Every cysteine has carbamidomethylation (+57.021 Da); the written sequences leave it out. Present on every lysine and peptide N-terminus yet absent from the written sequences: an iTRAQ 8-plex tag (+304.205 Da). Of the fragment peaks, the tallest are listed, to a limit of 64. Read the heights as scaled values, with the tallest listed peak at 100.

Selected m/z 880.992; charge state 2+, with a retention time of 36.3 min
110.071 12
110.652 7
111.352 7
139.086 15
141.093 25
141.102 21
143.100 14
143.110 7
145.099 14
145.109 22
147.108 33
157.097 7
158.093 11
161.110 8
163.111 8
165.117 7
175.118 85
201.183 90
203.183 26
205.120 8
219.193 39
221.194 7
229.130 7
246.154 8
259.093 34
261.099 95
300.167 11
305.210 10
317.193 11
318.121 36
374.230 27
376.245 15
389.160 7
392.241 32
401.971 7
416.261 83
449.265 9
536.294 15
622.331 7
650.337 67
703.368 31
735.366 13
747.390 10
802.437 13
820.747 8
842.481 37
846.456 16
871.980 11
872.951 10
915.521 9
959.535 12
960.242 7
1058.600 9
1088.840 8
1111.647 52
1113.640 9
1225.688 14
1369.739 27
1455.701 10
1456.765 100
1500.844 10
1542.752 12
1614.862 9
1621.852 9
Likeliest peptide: SGSNPVLVATDVAAR
Certainty: very high
Modified residues: only the fixed ones | Chemical formula: C68[13C]7H129N22[15N]O25 | Explained intensity: 40% | Protein: RNA helicase (PCOR1329_LOCUS44222, A0ABN9U1S2) | Residues: 340-354 | Order not shown by the fragments: A9-D11
Assigned peaks:
ion	m/z
y(1)	175.118
y(4)	416.261
b(4)	650.337
y(11)	1111.647
b(1)	392.241
y(7)	703.368
y(14)	1369.739
b(6)	846.456
b(3)	536.294
y(12)	1225.688
y(8)	802.437
b(7)	959.535
precursor-18^2+	871.980
y(3)	317.193
y(1)-17	158.093
y(3)-17	300.167
cleaved tag	305.210
b(5)	747.390
b(8)	1058.600
y(9)	915.521
b(2)	449.265
y(2)	246.154
y(2)-17	229.130

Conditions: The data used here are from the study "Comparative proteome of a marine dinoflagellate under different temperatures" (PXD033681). The sample was prepared from Prorocentrum donghaiense. Experimental condition: material: cells; medium: K medium in filtered seawater (30 psu); itraq mix: 19, 22, 25 and 28 °C, two biological replicates each. Cleaved with trypsin. Acquisition details: instrument Q Exactive, fragmentation HCD.